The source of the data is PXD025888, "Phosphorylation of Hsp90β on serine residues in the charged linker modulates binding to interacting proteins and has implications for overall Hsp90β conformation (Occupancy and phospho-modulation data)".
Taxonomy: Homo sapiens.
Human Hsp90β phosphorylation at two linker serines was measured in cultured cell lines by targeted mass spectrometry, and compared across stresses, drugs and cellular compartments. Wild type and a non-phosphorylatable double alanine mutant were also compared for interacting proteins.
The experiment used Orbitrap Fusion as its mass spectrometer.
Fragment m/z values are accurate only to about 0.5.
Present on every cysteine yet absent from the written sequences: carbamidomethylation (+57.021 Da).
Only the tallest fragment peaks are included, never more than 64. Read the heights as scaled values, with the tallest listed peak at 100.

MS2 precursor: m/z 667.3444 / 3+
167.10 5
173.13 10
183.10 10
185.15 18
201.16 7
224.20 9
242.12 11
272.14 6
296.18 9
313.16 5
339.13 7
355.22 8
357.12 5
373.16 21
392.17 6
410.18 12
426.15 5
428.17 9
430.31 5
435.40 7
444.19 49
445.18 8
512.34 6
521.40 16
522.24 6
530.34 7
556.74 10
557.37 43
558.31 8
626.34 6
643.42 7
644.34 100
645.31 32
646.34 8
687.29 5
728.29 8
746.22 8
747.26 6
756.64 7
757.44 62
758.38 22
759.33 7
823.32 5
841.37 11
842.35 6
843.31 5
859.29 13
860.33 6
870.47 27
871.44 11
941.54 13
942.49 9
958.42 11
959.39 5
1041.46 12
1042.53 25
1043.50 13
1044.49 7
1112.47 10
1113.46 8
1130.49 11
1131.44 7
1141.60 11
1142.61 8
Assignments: [(644.34, "y6+"), (757.44, "y7+"), (444.19, "y4+"), (557.37, "y5+"), (870.47, "y8+"), (1042.53, "y10+"), (373.16, "y3+"), (185.15, "y1+"), (521.40, "b11-H2O++"), (1043.50, "y10+ 13C"), (941.54, "y9+"), (859.29, "b9+"), (410.18, "b5-H2O+"), (1041.46, "b11-H2O+"), (1141.60, "y11+"), (958.42, "b10+"), (841.37, "b9-H2O+"), (242.12, "y2+"), (871.44, "y8+ 13C"), (1130.49, "b12+"), (173.13, "b2+"), (1112.47, "b12-H2O+"), (556.74, "b12-H2O++"), (224.20, "y2-H2O+"), (428.17, "b5+"), (942.49, "y9+ 13C"), (445.18, "y4+ 13C"), (1142.61, "y11+ 13C"), (728.29, "b8-H2O+"), (558.31, "y5+ 13C"), (1113.46, "b12-H2O+ 13C"), (355.22, "y3-H2O+"), (746.22, "b8+"), (339.13, "b4-H2O+"), (1131.44, "b12+ 13C"), (530.34, "b11++"), (842.35, "b9-H2O+ 13C"), (860.33, "b9+ 13C"), (626.34, "y6-H2O+"), (426.15, "y4-H2O+"), (167.10, "y1-H2O+"), (357.12, "b4+"), (959.39, "b10+ 13C")]
Possible identities:
1) DGPSAGCTIVTALLSLAMGR(+10)	high, 99%
PTMs: a heavy SILAC label on R20
Calculated mass: 1999.0106 Da
Protein match: Lon protease homolog, mitochondrial (LONP1, P36776)
Taxon: Homo sapiens
Measured neutral mass: 1999.011 Da